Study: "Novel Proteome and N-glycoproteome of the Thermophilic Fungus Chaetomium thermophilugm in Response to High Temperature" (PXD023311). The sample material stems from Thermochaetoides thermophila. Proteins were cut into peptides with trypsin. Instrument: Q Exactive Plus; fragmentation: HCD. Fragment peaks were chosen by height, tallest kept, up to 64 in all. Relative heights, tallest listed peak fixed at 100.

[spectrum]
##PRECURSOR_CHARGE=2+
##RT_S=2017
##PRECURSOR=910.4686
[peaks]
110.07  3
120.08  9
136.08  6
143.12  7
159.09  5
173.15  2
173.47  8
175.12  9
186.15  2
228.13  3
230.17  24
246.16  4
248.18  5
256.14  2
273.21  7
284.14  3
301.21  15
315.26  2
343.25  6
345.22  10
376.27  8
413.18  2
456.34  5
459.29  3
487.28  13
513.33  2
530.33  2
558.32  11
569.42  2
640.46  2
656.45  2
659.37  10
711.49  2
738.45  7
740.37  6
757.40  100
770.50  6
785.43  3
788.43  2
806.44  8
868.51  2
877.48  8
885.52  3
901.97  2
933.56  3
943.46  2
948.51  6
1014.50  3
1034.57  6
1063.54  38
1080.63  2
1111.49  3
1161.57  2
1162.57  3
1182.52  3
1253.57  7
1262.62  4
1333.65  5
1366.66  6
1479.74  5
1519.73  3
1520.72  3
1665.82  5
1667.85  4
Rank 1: (tmt)-AWATFAADPWEGLR [confident, 99%]
Modified residues: a TMT 6/10/11-plex tag on the N-terminus
Molecular formula: C83[13C]4H123N20[15N]O22
Backbone bonds with an ion: 10 of 13
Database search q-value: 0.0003
Organism: Chaetomium thermophilum
Observed mass: 1818.923 Da
Residues whose order the peaks leave open: P9-E11, G12-L13
Ion assignments:
757.40 y6
1063.54 b8
230.17 tag ion
301.21 b1
487.28 b2
558.32 b3
659.37 b4
345.22 y3
175.12 y1
120.08 imm F
806.44 b5
877.48 b6
273.21 a1
740.37 y6-NH3
948.51 b7
1333.65 y12
159.09 imm W
1262.62 y11
1520.72 y13 iso1
284.14 int PW
459.29 a2
1519.73 y13
1014.50 y9
256.14 int PW-CO
530.33 a3
413.18 int PWE
788.43 b5-H2O
943.46 y8
1161.57 y10